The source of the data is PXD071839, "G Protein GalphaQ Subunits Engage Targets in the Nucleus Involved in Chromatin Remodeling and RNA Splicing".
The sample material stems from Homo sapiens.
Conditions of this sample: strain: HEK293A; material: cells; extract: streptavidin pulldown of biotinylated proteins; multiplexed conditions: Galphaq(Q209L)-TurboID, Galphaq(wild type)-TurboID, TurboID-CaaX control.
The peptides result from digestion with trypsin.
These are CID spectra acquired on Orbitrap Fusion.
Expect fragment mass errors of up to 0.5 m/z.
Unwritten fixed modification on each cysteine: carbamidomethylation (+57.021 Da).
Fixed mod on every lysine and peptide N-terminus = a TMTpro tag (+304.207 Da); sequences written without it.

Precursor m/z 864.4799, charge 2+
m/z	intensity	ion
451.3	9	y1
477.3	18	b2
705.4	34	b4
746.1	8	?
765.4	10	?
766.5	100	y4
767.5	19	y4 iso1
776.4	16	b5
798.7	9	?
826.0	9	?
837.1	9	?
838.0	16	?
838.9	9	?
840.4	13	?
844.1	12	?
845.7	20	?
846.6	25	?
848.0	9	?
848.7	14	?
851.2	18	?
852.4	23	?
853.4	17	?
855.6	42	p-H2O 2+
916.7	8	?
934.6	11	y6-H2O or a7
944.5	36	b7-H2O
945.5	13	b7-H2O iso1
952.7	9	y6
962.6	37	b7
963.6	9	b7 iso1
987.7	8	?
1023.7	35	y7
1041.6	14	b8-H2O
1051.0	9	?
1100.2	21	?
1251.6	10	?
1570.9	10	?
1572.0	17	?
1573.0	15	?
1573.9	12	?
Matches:
#1 GDLDASVPSMK, very strong, 99%
Modified residues: only the fixed ones; Precursor mass error: +1.8 ppm; Matched intensity: 55%; Taxon: Homo sapiens; Observed mass: 1726.945 Da